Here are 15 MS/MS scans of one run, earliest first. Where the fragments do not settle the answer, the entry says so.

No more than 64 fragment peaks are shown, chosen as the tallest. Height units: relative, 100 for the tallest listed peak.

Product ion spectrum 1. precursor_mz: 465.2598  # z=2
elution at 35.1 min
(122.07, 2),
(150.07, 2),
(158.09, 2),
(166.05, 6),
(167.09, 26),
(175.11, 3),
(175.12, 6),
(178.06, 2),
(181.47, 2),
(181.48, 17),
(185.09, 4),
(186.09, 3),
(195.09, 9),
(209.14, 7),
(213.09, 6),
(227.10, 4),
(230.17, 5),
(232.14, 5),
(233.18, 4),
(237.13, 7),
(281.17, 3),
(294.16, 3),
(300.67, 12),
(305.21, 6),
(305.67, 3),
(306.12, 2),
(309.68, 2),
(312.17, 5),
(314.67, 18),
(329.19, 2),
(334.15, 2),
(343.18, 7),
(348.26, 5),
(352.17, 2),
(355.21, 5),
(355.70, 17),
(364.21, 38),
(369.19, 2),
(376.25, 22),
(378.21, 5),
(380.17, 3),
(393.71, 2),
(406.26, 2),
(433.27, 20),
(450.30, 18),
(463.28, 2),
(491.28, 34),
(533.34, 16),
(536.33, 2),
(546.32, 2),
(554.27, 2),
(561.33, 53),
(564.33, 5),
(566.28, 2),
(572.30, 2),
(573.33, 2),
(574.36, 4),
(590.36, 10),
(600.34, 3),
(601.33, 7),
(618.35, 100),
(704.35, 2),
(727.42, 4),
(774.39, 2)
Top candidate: [TMTpro]-AGQGHVG (90%)
Fragment assignments:
internal-GQ-CO: 158.09
internal-GH-CO: 167.09
y2: 175.11
internal-GQ: 186.09
internal-GH: 195.09
internal-HV-CO: 209.14
internal-HV: 237.13
y3-H2O: 294.16
intact tag: 305.21
y3: 312.17
a1: 348.26
y4: 369.19
b1: 376.25
b5^2: 378.21
internal-GQGH: 380.17
b2: 433.27
a3: 533.34
y6: 554.27
b3: 561.33
a4: 590.36
b4-H2O: 600.34
b4-NH3: 601.33
b4: 618.35

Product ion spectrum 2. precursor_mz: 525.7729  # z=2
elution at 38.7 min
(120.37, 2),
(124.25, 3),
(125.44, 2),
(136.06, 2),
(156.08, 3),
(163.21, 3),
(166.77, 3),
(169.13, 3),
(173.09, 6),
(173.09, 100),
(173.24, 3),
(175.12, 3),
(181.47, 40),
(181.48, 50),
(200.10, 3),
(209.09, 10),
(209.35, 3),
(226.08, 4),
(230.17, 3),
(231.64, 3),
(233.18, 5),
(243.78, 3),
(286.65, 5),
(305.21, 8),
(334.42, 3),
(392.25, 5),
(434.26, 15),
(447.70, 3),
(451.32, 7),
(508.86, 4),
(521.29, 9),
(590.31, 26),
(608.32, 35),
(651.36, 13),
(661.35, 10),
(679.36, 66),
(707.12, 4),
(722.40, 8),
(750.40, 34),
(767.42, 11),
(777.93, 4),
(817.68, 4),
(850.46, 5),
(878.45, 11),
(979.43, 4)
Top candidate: [TMTpro]-ESSAAQPG (98%)
Fragment assignments:
y2: 173.09
internal-AQ: 200.10
intact tag: 305.21
b1: 434.26
b2: 521.29
b3-H2O: 590.31
b3: 608.32
a4: 651.36
b4-H2O: 661.35
b4: 679.36
a5: 722.40
b5: 750.40
a6: 850.46
b6: 878.45

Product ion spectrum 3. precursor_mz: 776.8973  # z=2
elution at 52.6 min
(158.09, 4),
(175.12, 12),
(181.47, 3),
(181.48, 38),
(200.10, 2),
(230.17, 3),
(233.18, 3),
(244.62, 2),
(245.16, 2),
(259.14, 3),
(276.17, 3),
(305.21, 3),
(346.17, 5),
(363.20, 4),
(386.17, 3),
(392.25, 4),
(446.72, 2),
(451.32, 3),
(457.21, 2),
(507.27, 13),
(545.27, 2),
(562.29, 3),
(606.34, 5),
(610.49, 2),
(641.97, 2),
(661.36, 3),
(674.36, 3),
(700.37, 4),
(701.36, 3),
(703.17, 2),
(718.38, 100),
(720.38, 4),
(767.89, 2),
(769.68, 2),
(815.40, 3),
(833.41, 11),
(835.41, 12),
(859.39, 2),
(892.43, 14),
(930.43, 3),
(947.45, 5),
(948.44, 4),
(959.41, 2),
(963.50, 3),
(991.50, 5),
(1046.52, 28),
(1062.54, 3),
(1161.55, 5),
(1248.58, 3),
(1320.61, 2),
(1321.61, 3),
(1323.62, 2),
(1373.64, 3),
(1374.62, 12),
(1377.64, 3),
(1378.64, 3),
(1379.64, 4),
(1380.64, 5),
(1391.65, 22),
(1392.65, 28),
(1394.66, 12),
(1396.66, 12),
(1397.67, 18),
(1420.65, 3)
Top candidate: [TMTpro]-SN[Deamidated]VNDGVAQSTR (99%)
Fragment assignments:
y1-NH3: 158.09
y1: 175.12
internal-AQ: 200.10
y2-NH3: 259.14
y2: 276.17
intact tag: 305.21
y3-NH3: 346.17
y3: 363.20
internal-VNDG: 386.17
b1: 392.25
b2: 507.27
y5-NH3: 545.27
y5: 562.29
b3: 606.34
y6: 661.36
y7-H2O: 700.37
y7-NH3: 701.36
y7: 718.38
b4: 720.38
p-H2O^2: 767.89
y8-H2O: 815.40
y8: 833.41
b5: 835.41
b6: 892.43
y9-NH3: 930.43
y9: 947.45
a7: 963.50
b7: 991.50
y10: 1046.52
b8: 1062.54
y11: 1161.55

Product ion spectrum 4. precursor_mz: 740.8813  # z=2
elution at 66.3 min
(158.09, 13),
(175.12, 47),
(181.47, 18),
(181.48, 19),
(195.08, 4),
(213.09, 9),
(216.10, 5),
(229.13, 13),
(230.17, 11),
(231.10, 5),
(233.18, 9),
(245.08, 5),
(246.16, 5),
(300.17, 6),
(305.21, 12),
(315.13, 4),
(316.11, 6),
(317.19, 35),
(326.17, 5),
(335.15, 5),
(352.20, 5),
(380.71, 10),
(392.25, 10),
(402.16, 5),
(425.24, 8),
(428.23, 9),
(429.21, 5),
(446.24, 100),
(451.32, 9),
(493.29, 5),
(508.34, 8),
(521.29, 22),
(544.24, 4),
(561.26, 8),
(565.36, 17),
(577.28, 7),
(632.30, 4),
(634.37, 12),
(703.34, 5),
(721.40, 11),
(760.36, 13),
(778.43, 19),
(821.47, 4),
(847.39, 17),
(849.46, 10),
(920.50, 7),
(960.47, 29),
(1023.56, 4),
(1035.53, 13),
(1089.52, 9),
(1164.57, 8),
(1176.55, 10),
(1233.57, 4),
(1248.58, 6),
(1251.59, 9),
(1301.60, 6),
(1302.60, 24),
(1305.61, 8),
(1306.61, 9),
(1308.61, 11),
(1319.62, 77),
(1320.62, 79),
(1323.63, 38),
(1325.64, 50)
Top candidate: [TMTpro]-SELSGAADEAAR (99%)
Fragment assignments:
y1-NH3: 158.09
y1: 175.12
internal-SGA: 216.10
y2-NH3: 229.13
internal-DE: 245.08
y2: 246.16
y3-NH3: 300.17
intact tag: 305.21
internal-GAAD: 315.13
internal-ADE: 316.11
y3: 317.19
b1: 392.25
y4-H2O: 428.23
y4-NH3: 429.21
y4: 446.24
a2: 493.29
b2: 521.29
y5-NH3: 544.24
y5: 561.26
y6: 632.30
b3: 634.37
y7: 703.34
b4: 721.40
y8: 760.36
b5: 778.43
a6: 821.47
y9: 847.39
b6: 849.46
b7: 920.50
y10: 960.47
b8: 1035.53
y11: 1089.52
b9: 1164.57

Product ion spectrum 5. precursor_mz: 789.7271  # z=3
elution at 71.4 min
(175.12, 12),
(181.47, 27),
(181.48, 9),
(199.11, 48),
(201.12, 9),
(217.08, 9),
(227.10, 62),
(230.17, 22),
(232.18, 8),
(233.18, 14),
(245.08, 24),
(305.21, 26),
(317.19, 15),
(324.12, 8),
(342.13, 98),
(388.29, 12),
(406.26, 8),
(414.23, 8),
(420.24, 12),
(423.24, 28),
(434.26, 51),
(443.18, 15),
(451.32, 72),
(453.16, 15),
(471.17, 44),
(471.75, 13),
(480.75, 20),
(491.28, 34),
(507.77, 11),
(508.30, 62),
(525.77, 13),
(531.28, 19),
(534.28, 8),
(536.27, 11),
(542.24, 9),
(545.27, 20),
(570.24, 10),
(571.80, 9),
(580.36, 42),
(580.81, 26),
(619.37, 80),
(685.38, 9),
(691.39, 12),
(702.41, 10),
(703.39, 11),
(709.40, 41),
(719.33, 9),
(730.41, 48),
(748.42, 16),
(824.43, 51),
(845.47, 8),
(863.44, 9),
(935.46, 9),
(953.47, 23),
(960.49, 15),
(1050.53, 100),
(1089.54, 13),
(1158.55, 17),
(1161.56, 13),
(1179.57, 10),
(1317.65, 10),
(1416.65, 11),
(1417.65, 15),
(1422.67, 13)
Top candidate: EGK[TMTpro]PEDEVEPEDEEK[TMTpro] (95%)
Fragment assignments:
internal-PE-CO: 199.11
internal-ED-CO: 217.08
internal-PE: 227.10
internal-ED: 245.08
intact tag: 305.21
internal-PED-H2O: 324.12
internal-PED: 342.13
b5-H2O^2: 414.23
b5^2: 423.24
y1: 451.32
internal-PEDE: 471.17
b6-H2O^2: 471.75
b6^2: 480.75
y6^2: 525.77
b7-H2O^2: 536.27
b7^2: 545.27
internal-PEDEV: 570.24
y2: 580.36
b3: 619.37
y3-H2O: 691.39
y3: 709.40
y4: 824.43
b5: 845.47
y5-H2O: 935.46
y5: 953.47
b6: 960.49
y6: 1050.53
b7: 1089.54
y7-H2O: 1161.56
y7: 1179.57
b9: 1317.65

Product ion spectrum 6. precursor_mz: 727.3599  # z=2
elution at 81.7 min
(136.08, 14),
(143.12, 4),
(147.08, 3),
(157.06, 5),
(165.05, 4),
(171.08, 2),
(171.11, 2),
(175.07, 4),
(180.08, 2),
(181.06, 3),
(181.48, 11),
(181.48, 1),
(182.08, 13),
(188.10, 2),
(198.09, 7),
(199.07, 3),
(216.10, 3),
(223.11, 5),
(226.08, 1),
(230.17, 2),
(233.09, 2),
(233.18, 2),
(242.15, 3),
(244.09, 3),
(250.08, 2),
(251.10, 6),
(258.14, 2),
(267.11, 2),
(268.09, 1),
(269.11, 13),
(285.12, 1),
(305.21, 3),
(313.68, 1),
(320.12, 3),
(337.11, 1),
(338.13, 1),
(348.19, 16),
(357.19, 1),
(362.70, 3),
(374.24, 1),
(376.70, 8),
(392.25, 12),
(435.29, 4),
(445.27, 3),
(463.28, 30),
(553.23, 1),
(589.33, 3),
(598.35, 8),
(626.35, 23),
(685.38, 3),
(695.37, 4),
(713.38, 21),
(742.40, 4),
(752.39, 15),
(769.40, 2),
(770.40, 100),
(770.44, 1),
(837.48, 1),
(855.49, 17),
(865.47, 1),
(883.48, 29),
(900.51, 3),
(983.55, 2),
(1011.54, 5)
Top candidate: [TMTpro]-SAYSGLQSSSY (99%)
Fragment assignments:
imm. Y: 136.08
internal-GL-CO: 143.12
internal-SS-CO: 147.08
internal-SS-H2O: 157.06
internal-GL: 171.11
internal-SS: 175.07
y1: 182.08
internal-QS-CO: 188.10
internal-QS-H2O: 198.09
internal-QS: 216.10
internal-LQ: 242.15
y2-H2O: 251.10
internal-SGL: 258.14
y2: 269.11
intact tag: 305.21
y3-H2O: 338.13
b1: 392.25
a2: 435.29
b2-H2O: 445.27
b2: 463.28
y5-H2O: 553.23
a3: 598.35
b3: 626.35
a4: 685.38
b4-H2O: 695.37
b4: 713.38
a5: 742.40
b5-H2O: 752.39
b5: 770.40
a6: 855.49
b6-H2O: 865.47
b6: 883.48
a7: 983.55
b7: 1011.54

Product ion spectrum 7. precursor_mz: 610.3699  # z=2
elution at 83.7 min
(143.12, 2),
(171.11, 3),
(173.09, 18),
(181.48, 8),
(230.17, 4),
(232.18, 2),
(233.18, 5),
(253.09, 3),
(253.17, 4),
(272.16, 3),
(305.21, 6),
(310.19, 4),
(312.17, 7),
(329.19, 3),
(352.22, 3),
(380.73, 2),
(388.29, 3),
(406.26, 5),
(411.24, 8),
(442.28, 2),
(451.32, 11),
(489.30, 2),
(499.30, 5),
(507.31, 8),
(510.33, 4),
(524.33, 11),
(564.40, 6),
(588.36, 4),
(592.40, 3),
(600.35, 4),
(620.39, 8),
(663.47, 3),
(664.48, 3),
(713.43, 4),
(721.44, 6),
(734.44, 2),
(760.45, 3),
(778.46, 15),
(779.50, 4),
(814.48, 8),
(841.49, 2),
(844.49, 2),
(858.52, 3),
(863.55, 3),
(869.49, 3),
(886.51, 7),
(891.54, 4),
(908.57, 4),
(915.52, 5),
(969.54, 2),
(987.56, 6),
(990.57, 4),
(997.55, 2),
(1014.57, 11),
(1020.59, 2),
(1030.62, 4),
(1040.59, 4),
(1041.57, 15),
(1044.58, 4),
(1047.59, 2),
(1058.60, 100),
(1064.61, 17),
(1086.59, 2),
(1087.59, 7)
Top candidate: [TMTpro]-TTLTGLRPG (99%)
Fragment assignments:
y2: 173.09
internal-LTG: 272.16
intact tag: 305.21
y3-NH3: 312.17
y3: 329.19
b1: 406.26
y4: 442.28
b2-H2O: 489.30
y5: 499.30
b2: 507.31
b7^2: 524.33
a3: 592.40
y6: 600.35
b3: 620.39
y7: 713.43
b4: 721.44
b5-H2O: 760.45
b5: 778.46
y8: 814.48
a6: 863.55
b6: 891.54
b7-NH3: 1030.62

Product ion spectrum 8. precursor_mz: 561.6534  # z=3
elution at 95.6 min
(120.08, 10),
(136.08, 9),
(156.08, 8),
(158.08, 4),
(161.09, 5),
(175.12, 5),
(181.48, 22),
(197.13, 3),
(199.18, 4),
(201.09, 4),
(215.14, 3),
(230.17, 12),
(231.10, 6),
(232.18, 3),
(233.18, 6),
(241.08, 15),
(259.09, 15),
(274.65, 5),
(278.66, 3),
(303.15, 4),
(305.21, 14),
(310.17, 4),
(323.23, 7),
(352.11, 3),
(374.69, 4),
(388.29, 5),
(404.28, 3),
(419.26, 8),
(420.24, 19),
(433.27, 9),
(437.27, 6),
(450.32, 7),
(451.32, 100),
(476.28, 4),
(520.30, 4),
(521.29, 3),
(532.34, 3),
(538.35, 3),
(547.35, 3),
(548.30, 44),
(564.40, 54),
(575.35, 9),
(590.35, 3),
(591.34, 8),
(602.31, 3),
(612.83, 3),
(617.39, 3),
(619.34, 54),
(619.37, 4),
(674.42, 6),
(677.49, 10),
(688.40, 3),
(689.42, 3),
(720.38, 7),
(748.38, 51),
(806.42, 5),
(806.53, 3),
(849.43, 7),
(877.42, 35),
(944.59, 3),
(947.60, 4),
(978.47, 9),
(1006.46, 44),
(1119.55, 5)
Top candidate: [TMTpro]-N[Deamidated]QAEEELIK[TMTpro] (85%) or [TMTpro]-NQ[Deamidated]AEEELIK[TMTpro] (15%)
The doubt is over which residue is modified.
Fragment assignments (best match):
internal-AE: 201.09
internal-EE-CO: 231.10
internal-EE-H2O: 241.08
internal-EE: 259.09
intact tag: 305.21
b1: 420.24
y1: 451.32
a2: 520.30
b2: 548.30
y2: 564.40
a3: 591.34
b3-NH3: 602.31
b3: 619.34
y3: 677.49
a4: 720.38
b4: 748.38
y4: 806.53
a5: 849.43
b5: 877.42
a6: 978.47
b6: 1006.46
b7: 1119.55

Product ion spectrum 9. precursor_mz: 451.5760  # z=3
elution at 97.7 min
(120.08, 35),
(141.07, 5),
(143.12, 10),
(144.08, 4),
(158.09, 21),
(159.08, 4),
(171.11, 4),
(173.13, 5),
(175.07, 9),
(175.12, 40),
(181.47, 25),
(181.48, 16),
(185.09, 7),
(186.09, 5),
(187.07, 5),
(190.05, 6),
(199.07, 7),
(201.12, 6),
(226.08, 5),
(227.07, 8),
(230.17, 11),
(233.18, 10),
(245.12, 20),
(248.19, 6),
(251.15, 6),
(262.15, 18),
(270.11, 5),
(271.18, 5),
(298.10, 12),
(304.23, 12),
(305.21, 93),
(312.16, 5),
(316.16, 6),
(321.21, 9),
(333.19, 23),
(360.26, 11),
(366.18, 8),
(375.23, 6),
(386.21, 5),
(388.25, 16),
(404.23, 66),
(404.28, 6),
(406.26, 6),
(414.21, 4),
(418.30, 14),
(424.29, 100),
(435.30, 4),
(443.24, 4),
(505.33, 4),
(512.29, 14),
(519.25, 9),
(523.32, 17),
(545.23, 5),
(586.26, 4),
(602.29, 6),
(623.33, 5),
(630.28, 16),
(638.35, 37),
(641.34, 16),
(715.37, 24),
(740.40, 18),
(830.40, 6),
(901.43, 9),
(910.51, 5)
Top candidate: not identified

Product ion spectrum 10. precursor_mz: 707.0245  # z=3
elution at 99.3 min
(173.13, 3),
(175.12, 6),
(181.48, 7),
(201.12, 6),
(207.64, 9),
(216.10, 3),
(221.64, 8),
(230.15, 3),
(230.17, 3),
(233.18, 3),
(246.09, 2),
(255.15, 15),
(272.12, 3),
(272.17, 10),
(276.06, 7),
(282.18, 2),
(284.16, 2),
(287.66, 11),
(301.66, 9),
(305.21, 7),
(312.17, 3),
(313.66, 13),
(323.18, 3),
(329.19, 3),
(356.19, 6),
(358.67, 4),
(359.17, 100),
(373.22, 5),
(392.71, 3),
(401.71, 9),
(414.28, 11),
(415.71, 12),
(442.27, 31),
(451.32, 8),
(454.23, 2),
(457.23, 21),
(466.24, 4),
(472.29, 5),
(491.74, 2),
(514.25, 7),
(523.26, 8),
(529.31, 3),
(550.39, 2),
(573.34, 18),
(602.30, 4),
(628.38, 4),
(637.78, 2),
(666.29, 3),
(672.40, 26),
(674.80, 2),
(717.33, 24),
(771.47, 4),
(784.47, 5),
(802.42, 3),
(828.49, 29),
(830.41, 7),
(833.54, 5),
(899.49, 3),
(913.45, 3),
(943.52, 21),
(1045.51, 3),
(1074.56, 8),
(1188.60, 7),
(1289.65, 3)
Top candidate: [TMTpro]-HC[Carbamidomethyl]DLTNMDGVVTVTPR (99%)
Fragment assignments:
internal-VT-CO: 173.13
y1: 175.12
internal-VT: 201.12
internal-TN: 216.10
b1^2: 221.64
internal-NM: 246.09
y2-NH3: 255.15
internal-DGV: 272.12
y2: 272.17
internal-C[Carbamidomethyl]D: 276.06
b2^2: 301.66
intact tag: 305.21
y3-NH3: 356.19
b3^2: 359.17
y3: 373.22
a1: 414.28
b4^2: 415.71
b1: 442.27
b5-H2O^2: 457.23
b5^2: 466.24
y4: 472.29
b6-H2O^2: 514.25
b6^2: 523.26
y5: 573.34
b2: 602.30
b8-NH3^2: 637.78
b9-NH3^2: 666.29
y6: 672.40
b9^2: 674.80
b3: 717.33
y7: 771.47
a4: 802.42
y8: 828.49
b4: 830.41
b5-H2O: 913.45
y9: 943.52
b6: 1045.51
y10: 1074.56
y11: 1188.60
y12: 1289.65

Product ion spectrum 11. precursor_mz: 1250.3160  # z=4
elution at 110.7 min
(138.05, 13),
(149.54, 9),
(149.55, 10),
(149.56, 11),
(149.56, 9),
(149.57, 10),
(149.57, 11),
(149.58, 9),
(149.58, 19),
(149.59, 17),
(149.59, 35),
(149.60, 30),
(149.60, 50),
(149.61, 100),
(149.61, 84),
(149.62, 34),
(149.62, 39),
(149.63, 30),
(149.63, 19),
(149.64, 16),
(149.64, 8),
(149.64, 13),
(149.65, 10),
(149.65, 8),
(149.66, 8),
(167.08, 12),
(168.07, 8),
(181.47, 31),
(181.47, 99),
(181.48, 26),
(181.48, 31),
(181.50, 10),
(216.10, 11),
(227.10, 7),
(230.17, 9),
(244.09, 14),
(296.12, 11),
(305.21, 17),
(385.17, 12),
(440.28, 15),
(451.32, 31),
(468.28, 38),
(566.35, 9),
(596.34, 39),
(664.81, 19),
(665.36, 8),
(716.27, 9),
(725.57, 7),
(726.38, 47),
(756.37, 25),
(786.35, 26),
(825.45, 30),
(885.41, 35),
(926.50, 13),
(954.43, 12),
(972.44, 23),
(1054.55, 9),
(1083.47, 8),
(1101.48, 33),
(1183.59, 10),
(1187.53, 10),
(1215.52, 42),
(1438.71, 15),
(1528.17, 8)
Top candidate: [TMTpro]-YQC[Carbamidomethyl]ESENLNEVASDASPESQNC[Carbamidomethyl]SVALQEDPSAEQTVC[Carbamidomethyl]DK[TMTpro] with an M+1 precursor (70%) or [TMTpro]-YQC[Carbamidomethyl]ESENLNEVASDASPESQN[Deamidated]C[Carbamidomethyl]SVALQEDPSAEQTVC[Carbamidomethyl]DK[TMTpro] (10%)
The 1 Da shift has two readings: isotope or deamidation.
Fragment assignments (best match):
intact tag: 305.21
internal-ASPE: 385.17
a1: 440.28
y1: 451.32
b1: 468.28
y2: 566.35
b2: 596.34
internal-PESQNC[Carbamidomethyl]: 716.27
y3: 726.38
b3: 756.37
y4: 825.45
b4: 885.41
y5: 926.50
b5-H2O: 954.43
b5: 972.44
y6: 1054.55
b6-H2O: 1083.47
b6: 1101.48
y7: 1183.59
a7: 1187.53
b7: 1215.52
y10: 1438.71

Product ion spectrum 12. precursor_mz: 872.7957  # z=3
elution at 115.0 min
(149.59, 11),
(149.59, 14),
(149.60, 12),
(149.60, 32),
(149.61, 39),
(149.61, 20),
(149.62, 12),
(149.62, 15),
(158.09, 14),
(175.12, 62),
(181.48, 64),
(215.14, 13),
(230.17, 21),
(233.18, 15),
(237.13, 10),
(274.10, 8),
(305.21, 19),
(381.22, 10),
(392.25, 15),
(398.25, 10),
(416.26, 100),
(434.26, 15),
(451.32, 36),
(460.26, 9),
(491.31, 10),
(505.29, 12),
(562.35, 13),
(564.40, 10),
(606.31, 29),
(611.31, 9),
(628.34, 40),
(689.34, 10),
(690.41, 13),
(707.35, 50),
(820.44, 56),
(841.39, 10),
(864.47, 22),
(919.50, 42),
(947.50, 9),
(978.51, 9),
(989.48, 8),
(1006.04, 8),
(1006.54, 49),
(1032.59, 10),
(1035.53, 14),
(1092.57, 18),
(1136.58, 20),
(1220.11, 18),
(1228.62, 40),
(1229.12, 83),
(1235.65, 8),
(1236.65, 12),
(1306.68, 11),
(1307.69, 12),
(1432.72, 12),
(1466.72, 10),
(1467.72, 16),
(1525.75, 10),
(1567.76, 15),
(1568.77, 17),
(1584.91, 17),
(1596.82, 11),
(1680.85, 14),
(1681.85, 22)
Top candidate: [TMTpro]-EGDTLVLTC[Carbamidomethyl]AVTGNPRPN[Deamidated]QIR (90%)
Fragment assignments:
y1-NH3: 158.09
y1: 175.12
internal-TL: 215.14
internal-GDT: 274.10
intact tag: 305.21
y3-H2O: 398.25
y3: 416.26
b1: 434.26
b3: 606.31
y5-NH3: 611.31
y5: 628.34
b4-H2O: 689.34
b4: 707.35
b5: 820.44
y7-NH3: 864.47
b6: 919.50
y8-NH3: 978.51
y18^2: 1006.04
b7: 1032.59
y9-NH3: 1035.53
y10-NH3: 1136.58
y11-NH3: 1235.65
y11-NH3 isotope: 1236.65
y12-NH3: 1306.68
y12-NH3 isotope: 1307.69
y13-NH3: 1466.72
y13-NH3 isotope: 1467.72
y14-NH3: 1567.76
y14-NH3 isotope: 1568.77
y15-NH3: 1680.85
y15-NH3 isotope: 1681.85

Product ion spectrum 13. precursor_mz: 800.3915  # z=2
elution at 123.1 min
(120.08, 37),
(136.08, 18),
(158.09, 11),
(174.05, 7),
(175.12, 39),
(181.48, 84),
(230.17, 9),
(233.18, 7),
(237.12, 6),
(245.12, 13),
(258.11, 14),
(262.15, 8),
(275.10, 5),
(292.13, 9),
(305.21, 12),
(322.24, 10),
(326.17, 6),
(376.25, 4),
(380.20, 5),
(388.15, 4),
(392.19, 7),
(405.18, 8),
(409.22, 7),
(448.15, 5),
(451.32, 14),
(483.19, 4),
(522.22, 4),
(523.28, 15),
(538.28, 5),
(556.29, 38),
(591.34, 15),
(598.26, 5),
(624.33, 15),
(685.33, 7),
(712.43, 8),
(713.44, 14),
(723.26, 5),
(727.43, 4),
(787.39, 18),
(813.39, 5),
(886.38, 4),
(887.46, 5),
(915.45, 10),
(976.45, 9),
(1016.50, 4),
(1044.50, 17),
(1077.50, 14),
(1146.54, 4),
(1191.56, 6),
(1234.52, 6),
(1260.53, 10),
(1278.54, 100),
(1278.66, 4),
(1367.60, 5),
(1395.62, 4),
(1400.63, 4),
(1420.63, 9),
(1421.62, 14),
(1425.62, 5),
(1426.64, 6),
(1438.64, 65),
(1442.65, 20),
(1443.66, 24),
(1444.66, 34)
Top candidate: [TMTpro]-W[Dioxidation]TYQEFFSR (90%)
Fragment assignments:
imm. F: 120.08
imm. Y: 136.08
y1-NH3: 158.09
y1: 175.12
y2-NH3: 245.12
y2: 262.15
intact tag: 305.21
y3-NH3: 392.19
internal-QEF: 405.18
y3: 409.22
internal-TYQE: 522.22
b1: 523.28
y4-H2O: 538.28
y4: 556.29
b2: 624.33
y5: 685.33
b3: 787.39
y6: 813.39
a4: 887.46
b4: 915.45
y7: 976.45
a5: 1016.50
b5: 1044.50
y8: 1077.50
b6: 1191.56

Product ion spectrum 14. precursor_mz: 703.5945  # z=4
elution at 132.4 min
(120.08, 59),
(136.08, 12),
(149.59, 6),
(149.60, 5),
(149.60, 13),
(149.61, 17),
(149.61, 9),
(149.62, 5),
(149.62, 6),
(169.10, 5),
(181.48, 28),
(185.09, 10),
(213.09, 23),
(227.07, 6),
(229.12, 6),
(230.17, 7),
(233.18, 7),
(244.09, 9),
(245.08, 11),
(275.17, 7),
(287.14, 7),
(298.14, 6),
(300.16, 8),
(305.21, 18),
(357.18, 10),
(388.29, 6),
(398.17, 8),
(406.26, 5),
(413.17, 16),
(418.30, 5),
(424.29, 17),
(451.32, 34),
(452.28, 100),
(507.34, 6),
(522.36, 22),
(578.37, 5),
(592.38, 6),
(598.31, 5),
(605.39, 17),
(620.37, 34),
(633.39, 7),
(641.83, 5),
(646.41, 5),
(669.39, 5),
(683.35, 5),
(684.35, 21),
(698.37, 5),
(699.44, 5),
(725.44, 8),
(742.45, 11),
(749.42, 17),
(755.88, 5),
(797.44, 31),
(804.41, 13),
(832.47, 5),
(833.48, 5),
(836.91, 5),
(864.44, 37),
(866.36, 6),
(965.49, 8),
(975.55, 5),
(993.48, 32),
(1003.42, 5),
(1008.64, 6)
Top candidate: [TMTpro]-FPAEDEFPDLSSHN[Deamidated]NHM[Oxidation]AK[TMTpro] (45%) or [TMTpro]-FPAEDEFPDLSSHNN[Deamidated]HM[Oxidation]AK[TMTpro] (35%)
The doubt is over which residue is modified.
Fragment assignments (best match):
imm. F: 120.08
internal-PA: 169.10
internal-PD-CO: 185.09
internal-PD: 213.09
internal-ED-H2O: 227.07
internal-DL: 229.12
internal-ED: 245.08
internal-PAE: 298.14
intact tag: 305.21
internal-PAED: 413.17
a1: 424.29
y1: 451.32
b1: 452.28
y2: 522.36
a3: 592.38
y3-CH4SO: 605.39
b3: 620.37
y3: 669.39
y4-CH4SO: 742.45
b4: 749.42
b5: 864.44
a6: 965.49
b6: 993.48

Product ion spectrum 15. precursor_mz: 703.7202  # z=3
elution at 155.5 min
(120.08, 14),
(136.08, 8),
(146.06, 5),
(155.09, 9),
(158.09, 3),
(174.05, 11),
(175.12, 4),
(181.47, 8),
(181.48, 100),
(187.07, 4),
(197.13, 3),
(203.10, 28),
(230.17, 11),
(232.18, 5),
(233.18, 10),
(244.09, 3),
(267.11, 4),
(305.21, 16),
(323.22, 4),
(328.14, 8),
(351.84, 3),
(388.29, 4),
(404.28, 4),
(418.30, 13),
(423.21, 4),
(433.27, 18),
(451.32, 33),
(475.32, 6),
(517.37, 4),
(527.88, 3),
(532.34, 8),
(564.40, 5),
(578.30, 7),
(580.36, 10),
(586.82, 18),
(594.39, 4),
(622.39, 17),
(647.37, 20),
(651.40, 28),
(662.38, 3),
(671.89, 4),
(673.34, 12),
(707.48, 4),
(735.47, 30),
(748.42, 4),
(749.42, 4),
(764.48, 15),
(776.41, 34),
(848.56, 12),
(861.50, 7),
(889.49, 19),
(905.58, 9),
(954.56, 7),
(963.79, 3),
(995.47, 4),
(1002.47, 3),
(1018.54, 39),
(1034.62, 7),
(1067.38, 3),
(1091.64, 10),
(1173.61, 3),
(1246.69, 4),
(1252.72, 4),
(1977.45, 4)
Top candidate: [TMTpro]-QVDELEHW[Trp->Kynurenin]IAEK[TMTpro] (90%)
Fragment assignments:
intact tag: 305.21
b1: 433.27
y1: 451.32
b2: 532.34
b7^2: 578.30
y2: 580.36
b3: 647.37
y3: 651.40
b8^2: 673.34
a4: 748.42
y4: 764.48
b4: 776.41
a5: 861.50
b5: 889.49
y5: 954.56
b6: 1018.54

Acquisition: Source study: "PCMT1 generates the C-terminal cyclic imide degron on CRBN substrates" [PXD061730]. Species listed for the study: Homo sapiens and Mus musculus. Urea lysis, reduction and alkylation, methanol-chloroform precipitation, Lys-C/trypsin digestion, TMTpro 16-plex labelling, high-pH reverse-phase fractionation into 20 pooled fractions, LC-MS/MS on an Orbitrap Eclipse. Recorded for this sample: run type: fraction series; material: hippocampus; tmt channels: wild type and Crbn knockout mice (4 each); fraction: 4. The peptides come from proteins digested with trypsin. Data were collected with HCD fragmentation on Orbitrap Eclipse.